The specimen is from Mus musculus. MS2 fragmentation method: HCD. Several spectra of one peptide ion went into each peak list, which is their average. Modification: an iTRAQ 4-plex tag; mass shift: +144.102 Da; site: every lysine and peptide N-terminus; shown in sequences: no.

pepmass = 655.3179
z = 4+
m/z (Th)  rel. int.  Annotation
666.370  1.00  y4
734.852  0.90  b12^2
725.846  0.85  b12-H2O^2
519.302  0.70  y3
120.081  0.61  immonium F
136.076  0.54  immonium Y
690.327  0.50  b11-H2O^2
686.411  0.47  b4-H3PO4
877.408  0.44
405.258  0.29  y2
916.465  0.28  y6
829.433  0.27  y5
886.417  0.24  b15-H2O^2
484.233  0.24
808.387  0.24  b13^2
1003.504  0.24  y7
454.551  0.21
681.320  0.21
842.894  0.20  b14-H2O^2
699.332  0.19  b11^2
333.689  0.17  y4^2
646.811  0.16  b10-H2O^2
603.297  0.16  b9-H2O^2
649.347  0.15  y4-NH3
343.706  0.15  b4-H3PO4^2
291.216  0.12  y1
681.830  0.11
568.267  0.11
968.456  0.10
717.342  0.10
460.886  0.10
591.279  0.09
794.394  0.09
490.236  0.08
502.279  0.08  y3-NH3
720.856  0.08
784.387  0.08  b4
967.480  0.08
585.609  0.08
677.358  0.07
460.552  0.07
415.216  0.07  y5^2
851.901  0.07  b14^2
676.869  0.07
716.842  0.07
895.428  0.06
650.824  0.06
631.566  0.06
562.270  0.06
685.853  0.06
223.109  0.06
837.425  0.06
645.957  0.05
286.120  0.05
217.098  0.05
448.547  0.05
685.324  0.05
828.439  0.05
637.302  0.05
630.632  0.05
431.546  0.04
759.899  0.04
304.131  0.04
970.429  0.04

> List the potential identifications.
KGET[Phospho]PPSGTSSAFSSYFNNK (confident)

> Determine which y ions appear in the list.
y1, y2, y3, y4, y5, y6 and y7.